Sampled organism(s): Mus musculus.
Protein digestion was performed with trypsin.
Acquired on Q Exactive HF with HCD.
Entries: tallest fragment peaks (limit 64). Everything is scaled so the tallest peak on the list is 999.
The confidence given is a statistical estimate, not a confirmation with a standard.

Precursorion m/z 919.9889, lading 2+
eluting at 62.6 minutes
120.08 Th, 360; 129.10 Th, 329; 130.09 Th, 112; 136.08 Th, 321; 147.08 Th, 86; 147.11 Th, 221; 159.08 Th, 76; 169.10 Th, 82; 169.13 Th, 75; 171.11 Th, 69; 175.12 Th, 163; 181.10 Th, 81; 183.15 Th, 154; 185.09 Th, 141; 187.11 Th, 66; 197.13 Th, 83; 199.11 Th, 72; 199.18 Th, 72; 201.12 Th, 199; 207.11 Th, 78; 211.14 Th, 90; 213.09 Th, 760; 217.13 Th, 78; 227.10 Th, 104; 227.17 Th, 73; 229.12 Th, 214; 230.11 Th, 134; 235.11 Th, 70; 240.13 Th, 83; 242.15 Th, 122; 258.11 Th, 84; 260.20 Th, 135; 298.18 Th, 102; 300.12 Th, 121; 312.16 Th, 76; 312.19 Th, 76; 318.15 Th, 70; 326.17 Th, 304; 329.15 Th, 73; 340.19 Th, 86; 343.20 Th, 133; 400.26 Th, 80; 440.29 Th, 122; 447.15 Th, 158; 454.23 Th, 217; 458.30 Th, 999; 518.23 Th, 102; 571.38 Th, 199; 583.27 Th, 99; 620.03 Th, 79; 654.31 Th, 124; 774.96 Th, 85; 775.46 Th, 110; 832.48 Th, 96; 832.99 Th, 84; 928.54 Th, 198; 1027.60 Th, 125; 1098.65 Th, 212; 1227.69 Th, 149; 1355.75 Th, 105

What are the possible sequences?
ASPDLQEAVEEVLPTLK
Assignment confidence: 99%

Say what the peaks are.
147.11 [y1 +K] | 260.20 [y2 +L] | 458.30 [y4 +PT] | 571.38 [y5 +L] | 928.54 [y8 +EEV] | 1027.60 [y9 +V] | 1098.65 [y10 +A] | 1227.69 [y11 +E] | 1355.75 [y12 +Q] | 159.08 [b2 +AS] | 129.10 [y1-H2O] | 130.09 [y1-NH3] | 440.29 [y4-H2O] | 300.12 [internal-SPD] | 312.19 [internal-LPT] | 326.17 [internal-PDL] | 329.15 [internal-QEA] | 454.23 [internal-PDLQ] | 583.27 [internal-PDLQE] | 654.31 [internal-PDLQEA]